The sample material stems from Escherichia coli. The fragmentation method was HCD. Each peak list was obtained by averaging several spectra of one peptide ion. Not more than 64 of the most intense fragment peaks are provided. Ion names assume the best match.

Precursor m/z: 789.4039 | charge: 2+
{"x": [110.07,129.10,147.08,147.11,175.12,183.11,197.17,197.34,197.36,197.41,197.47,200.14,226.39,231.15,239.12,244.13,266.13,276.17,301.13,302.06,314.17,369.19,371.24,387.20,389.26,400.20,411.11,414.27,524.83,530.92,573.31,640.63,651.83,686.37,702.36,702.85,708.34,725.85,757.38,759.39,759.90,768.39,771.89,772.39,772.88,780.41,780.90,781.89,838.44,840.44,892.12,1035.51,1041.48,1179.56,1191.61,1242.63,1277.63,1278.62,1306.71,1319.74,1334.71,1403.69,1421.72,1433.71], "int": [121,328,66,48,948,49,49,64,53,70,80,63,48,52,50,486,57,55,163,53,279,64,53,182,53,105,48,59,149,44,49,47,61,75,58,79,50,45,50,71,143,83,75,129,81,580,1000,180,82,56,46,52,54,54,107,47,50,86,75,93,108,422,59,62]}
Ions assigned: 780.90 is p-NH3^2+; 175.12 is y1; 780.41 is p-H2O^2+; 1403.69 is b11; 387.20 is y3; 1191.61 is b9; 702.85 is b11^2+ isotope; 369.19 is y3-H2O; 651.83 is y10^2+; 702.36 is b11^2+; 276.17 is b2; 1041.48 is y8-NH3; 371.24 is b3-H2O; 389.26 is b3; 1035.51 is b8
Peptide: KFLMNSQWRPDR (90%)
Mods: none
Theoretical neutral mass: 1576.7933 Da
Matched intensity: 46%
Species: Escherichia coli
Residues whose order the peaks leave open: K1-F2, M4-W8, P10-D11